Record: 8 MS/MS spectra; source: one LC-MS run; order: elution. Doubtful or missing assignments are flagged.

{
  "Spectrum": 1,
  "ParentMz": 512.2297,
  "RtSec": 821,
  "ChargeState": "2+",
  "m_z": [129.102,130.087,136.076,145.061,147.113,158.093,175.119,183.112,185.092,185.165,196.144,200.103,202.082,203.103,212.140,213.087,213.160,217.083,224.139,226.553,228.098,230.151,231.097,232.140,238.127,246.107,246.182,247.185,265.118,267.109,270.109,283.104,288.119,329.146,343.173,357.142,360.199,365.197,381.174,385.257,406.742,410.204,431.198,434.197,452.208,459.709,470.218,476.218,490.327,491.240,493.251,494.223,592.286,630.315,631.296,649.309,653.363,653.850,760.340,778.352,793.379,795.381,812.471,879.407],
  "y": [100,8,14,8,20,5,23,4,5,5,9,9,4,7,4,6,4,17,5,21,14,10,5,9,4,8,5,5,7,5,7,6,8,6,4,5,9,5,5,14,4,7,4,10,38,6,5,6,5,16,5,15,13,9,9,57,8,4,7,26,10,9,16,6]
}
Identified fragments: 175.119 = y1 +R; 232.140 = y2 +G; 360.199 = y3 +Q; 491.240 = y4 +M; 592.286 = y5 +T; 649.309 = y6 +G; 778.352 = y7 +E; 879.407 = y8 +T; 145.061 = b2 +SG; 246.107 = b3 +T; 158.093 = y1-NH3; 343.173 = y3-NH3; 631.296 = y6-H2O; 760.340 = y7-H2O; 431.198 = y8-H2O^2+; 459.709 = y9-H2O^2+; 228.098 = b3-H2O; 357.142 = b4-H2O; 270.109 = internal GTE-H2O; 288.119 = internal GTE
First choice: SGTEGTMQGR, almost certain
Mods: none; Matched intensity: 34%

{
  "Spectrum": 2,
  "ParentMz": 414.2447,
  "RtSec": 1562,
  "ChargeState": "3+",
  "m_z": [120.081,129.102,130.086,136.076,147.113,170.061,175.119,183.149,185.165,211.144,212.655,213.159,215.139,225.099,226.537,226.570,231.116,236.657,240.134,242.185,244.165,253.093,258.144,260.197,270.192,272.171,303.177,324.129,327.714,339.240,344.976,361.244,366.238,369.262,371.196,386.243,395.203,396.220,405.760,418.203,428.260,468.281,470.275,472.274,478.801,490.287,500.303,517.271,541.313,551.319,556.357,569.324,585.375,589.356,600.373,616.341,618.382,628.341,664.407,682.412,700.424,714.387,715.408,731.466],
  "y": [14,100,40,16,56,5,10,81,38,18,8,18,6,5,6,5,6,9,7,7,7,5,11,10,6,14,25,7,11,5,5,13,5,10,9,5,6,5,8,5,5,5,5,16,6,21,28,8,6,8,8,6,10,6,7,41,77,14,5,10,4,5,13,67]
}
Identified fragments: 147.113 = y1 +K; 470.275 = y4 +VHS; 541.313 = y5 +A; 628.341 = y6 +S; 270.192 = b2 +IR; 369.262 = b3 +V; 500.303 = b4 +M; 700.424 = b6 +IS; 129.102 = y1-H2O; 130.086 = y1-NH3; 682.412 = b6-H2O
First choice: IRVMISAVHSK, almost certain
Mods: none; Matched intensity: 28%

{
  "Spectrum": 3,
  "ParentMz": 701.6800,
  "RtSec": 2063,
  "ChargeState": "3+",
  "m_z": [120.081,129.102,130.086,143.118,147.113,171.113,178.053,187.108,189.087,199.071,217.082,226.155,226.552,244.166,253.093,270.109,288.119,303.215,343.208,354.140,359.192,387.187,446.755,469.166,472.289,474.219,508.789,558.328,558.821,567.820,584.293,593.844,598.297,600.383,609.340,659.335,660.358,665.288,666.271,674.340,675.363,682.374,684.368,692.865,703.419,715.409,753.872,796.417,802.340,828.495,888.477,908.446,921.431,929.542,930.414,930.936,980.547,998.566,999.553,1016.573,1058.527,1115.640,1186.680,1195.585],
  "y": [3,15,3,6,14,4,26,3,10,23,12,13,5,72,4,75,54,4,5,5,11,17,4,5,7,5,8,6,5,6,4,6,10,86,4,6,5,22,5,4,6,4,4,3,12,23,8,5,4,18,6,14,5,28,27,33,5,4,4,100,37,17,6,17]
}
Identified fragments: 147.113 = y1 +K; 244.166 = y2 +P; 359.192 = y3 +D; 908.446 = y8; 187.108 = b2 +VS; 343.208 = b3 +R; 1058.527 = b9; 1195.585 = b10 +H; 598.297 = b10^2+; 753.872 = b13^2+ +PVD; 129.102 = y1-H2O; 130.086 = y1-NH3; 226.155 = y2-H2O; 921.431 = b16-H2O^2+; 354.140 = internal DTH; 469.166 = internal DTHD; 665.288 = internal PVDTHD; 120.081 = Imm-F
First choice: VSRPEINFDHPVDTHDPK, almost certain
Mods: none; Matched intensity: 27%

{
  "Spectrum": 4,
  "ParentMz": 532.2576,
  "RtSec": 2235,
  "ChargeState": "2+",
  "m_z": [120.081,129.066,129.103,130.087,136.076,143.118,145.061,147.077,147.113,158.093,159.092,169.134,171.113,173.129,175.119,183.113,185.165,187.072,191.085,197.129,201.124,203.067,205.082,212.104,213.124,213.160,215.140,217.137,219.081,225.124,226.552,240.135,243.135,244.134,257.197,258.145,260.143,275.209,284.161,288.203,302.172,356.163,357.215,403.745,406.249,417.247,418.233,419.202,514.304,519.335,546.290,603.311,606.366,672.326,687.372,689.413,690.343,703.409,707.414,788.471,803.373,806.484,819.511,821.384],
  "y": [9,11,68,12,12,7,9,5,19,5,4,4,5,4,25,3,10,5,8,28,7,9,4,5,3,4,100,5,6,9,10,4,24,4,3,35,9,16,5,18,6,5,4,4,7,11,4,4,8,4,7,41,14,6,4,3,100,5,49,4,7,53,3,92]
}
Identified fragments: 175.119 = y1 +R; 288.203 = y2 +L; 417.247 = y3 +E; 546.290 = y4 +E; 603.311 = y5 +G; 690.343 = y6 +S; 821.384 = y7 +M; 243.135 = b2 +EI; 158.093 = y1-NH3; 803.373 = y7-H2O; 225.124 = b2-H2O; 356.163 = b3-H2O; 215.140 = a2; 145.061 = internal SG; 187.072 = internal GE; 191.085 = internal MS-CO; 219.081 = internal MS
First choice: EIMSGEELR, almost certain
Mods: none; Matched intensity: 48%

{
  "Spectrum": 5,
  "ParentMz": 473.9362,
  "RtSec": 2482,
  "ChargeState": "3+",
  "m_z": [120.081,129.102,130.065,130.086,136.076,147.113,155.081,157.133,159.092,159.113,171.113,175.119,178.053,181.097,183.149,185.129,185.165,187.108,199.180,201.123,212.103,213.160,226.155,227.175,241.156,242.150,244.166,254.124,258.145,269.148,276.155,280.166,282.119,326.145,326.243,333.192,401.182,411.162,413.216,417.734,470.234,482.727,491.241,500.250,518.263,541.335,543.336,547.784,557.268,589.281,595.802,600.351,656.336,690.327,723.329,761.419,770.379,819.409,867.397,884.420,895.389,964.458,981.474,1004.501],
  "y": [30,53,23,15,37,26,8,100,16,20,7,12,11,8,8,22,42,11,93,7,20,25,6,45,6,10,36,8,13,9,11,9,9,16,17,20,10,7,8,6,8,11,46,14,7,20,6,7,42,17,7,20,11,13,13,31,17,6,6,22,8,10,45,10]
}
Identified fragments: 147.113 = y1 +K; 276.155 = y2 +E; 413.216 = y3 +H; 470.234 = y4 +G; 557.268 = y5 +S; 656.336 = y6 +V; 770.379 = y7 +N; 884.420 = y8 +N; 981.474 = y9 +P; 491.241 = y9^2+; 547.784 = y10^2+ +L; 227.175 = b2 +IL; 326.243 = b3 +V; 129.102 = y1-H2O; 130.086 = y1-NH3; 258.145 = y2-H2O; 867.397 = y8-NH3; 482.727 = y9-NH3^2+; 199.180 = a2; 282.119 = internal SGH; 326.145 = internal PNN; 411.162 = internal SGHE
First choice: ILVLPNNVSGHEK, almost certain
Mods: none; Matched intensity: 43%

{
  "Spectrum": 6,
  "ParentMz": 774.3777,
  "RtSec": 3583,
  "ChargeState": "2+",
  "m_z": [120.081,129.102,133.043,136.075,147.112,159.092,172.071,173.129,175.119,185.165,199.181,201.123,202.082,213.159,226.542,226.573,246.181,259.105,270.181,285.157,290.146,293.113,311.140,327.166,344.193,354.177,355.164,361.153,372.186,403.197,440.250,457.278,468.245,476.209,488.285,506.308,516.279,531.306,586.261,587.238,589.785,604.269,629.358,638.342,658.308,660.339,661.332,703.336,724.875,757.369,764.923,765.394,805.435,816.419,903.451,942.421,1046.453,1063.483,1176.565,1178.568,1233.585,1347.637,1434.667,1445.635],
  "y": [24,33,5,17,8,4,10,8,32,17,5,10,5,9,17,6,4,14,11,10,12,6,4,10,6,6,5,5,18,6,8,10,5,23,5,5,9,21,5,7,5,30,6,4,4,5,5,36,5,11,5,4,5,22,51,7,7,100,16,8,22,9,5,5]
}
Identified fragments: 175.119 = y1 +R; 290.146 = y2 +D; 476.209 = y4 +GE; 604.269 = y5 +Q; 703.336 = y6 +V; 816.419 = y7 +L; 903.451 = y8 +S; 1063.483 = y9 +C(cam); 1176.565 = y10 +L; 1233.585 = y11 +G; 1347.637 = y12 +N; 1434.667 = y13 +S; 201.123 = b2 +LS; 372.186 = b4 +NG; 586.261 = y5-H2O; 587.238 = y5-NH3; 1046.453 = y9-NH3; 354.177 = b4-H2O; 355.164 = b4-NH3; 468.245 = b5-NH3; 173.129 = a2; 344.193 = a4; 172.071 = internal NG; 185.165 = internal LV-CO; 202.082 = internal SN; 213.159 = internal LV; 259.105 = internal SNG; 285.157 = internal NGL; 361.153 = internal LC(cam)S; 133.043 = Imm-C(cam)
First choice: LSNGLC(cam)SLVQGEDR, almost certain
Mods: carbamidomethylation on C6; Matched intensity: 64%

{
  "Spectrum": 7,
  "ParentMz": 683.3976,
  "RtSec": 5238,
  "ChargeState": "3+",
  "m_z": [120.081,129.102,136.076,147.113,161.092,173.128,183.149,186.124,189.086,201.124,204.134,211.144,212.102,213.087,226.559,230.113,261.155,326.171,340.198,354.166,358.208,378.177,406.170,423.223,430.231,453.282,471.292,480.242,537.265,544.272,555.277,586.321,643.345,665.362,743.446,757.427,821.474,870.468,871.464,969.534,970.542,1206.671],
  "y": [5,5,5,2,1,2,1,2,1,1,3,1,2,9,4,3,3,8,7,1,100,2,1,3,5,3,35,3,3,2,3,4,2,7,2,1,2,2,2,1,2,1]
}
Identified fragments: 147.113 = y1 +K; 821.474 = y7; 1206.671 = y12; 743.446 = b7; 129.102 = y1-H2O; 120.081 = b3-H2O^2+; 136.076 = Imm-Y
First choice: AGKIPIYVGGTGLYIDALVK, about even

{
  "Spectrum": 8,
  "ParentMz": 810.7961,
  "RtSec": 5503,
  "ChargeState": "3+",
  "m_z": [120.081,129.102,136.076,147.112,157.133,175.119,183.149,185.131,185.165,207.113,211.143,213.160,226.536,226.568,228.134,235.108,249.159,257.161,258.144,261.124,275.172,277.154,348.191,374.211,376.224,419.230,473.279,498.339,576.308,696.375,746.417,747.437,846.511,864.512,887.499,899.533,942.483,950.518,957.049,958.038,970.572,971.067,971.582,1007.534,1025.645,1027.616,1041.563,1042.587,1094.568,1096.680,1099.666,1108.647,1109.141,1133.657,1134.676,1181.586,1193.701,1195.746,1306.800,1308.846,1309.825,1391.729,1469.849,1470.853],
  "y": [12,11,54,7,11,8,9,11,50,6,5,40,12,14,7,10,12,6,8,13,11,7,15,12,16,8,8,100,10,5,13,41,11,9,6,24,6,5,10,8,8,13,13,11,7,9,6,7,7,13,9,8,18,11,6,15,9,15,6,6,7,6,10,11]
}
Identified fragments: 147.112 = y1 +K; 1025.645 = y9; 1096.680 = y10 +A; 1195.746 = y11 +V; 1308.846 = y12 +I; 899.533 = y17^2+; 957.049 = y18^2+ +D; 185.131 = b2 +AL; 348.191 = b3 +Y; 419.230 = b4 +A; 129.102 = y1-H2O; 157.133 = a2; 120.081 = Imm-F; 136.076 = Imm-Y
First choice: ALYAVDPTSGFIVAAALIRPEKK, highly likely
Mods: none; Matched intensity: 23%
Apparently also in the isolation window: IVYINVIRQPVSSIVPYIVQK/3 at m/z 810.15, with 213.160 = b2; 275.172 = y2; 376.224 = b3; 747.437 = y6; 846.511 = y7; 1099.666 = b9; 1133.657 = y10; 1469.849 = b13

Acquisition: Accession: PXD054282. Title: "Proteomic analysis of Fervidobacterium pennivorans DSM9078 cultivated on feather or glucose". The sample analysed here came from Fervidobacterium pennivorans DSM 9078. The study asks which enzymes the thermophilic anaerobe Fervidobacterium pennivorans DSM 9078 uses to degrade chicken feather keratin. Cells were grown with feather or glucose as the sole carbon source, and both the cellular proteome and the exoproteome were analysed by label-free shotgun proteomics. Sample details: strain: DSM 9078; genome: CP003260. Protease for the digest: trypsin. Analysis was carried out on Orbitrap Exploris 480.